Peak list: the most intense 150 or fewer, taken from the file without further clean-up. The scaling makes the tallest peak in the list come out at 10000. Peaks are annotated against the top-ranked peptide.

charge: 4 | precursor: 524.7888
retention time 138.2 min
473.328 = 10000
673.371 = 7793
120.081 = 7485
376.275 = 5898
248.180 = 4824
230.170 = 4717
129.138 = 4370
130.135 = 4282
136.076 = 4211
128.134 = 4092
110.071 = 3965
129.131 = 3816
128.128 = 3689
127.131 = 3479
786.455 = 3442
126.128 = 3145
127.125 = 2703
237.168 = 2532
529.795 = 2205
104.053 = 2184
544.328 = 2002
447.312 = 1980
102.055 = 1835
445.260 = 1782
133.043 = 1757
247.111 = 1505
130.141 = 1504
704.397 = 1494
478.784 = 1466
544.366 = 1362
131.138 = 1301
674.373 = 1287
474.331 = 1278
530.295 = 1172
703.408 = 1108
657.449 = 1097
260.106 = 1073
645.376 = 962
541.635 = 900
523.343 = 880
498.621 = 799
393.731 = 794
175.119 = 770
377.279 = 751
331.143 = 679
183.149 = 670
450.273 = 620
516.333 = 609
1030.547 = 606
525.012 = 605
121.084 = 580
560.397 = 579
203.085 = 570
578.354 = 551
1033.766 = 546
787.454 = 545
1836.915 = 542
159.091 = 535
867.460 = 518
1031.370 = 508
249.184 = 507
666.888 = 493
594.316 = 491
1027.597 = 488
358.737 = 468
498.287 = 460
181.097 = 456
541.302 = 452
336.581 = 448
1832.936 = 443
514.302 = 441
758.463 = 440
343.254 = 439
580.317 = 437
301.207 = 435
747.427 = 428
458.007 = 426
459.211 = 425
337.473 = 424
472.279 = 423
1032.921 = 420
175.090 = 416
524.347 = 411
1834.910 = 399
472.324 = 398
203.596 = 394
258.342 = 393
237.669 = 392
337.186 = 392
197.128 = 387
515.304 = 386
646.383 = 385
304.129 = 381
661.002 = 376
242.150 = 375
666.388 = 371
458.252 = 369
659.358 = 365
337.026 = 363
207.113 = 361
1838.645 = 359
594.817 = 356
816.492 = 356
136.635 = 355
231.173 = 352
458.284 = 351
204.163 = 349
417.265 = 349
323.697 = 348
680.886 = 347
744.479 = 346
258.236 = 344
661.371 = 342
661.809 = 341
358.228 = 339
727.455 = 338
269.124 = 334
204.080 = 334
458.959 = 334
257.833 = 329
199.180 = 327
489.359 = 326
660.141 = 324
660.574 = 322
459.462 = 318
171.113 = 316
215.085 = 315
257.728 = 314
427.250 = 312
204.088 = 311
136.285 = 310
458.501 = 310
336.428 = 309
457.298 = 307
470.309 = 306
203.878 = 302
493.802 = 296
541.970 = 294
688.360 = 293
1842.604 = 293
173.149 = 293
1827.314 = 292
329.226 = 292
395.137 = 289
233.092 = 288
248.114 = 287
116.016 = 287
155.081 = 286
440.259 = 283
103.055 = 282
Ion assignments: y(2) at 473.328 | b(5) at 673.371 | y(1) at 376.275 | cleaved tag at 230.170 | reporter ion at 129.138 | reporter ion at 130.135 | imm. Y at 136.076 | reporter ion at 128.134 | reporter ion at 129.131 | reporter ion at 128.128 | reporter ion at 127.131 | b(6) at 786.455 | reporter ion at 126.128 | reporter ion at 127.125 | y(2)^2 at 237.168 | imm. M at 104.053 | b(4) at 544.328 | imm. E at 102.055 | b(3) at 445.260 | imm. C(cam) at 133.043 | reporter ion at 130.141 | y(4) at 704.397 | y(3) at 544.366 | reporter ion at 131.138 | b(5) iso1 at 674.373 | y(2) iso1 at 474.331 | GAM internal at 260.106 | a(5) at 645.376 | y(1) iso1 at 377.279 | GAMA internal at 331.143 | a(4) at 516.333 | AM internal at 203.085 | b(6) iso1 at 787.454 | y(5) at 867.460 | b(9) at 1027.597 | a(6) at 758.463 | b(1) at 301.207 | AM-CO internal at 175.090 | y(2)^2 iso1 at 237.669 | a(5) iso1 at 646.383 | LGA internal at 242.150 | cleaved tag iso1 at 231.173 | a(3) at 417.265 | b(2) at 358.228 | LG internal at 171.113 | b(3)-H2O at 427.250 | AYC(cam) internal at 395.137
Best match: (tmt)-AGSVELLGAMAYC(cam)APK(tmt) (99%)
Modified residues: a TMT 6/10/11-plex tag on the N-terminus, carbamidomethylation on C13 and a TMT 6/10/11-plex tag on K16; Theoretical neutral mass: 2095.1212 Da; Precursor error: +2.3 ppm; Share of listed intensity explained: 60%; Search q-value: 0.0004; Protein match: Stalled ribosome sensor GCN1 (Gcn1, E9PVA8); Protein positions: 1515-1530; Neutral mass: 2095.126 Da; Order not fixed by the main ion series: L7-A9, M10-A11

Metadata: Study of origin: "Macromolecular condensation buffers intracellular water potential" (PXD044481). Species: Mus musculus. The sample: material: primary lung fibroblasts; tmt channels: control, hypoosmotic, hyperosmotic, low temperature, high temperature (duplicates) mixed in one run. Enzyme: trypsin. Instrument = Q Exactive; fragmentation = HCD.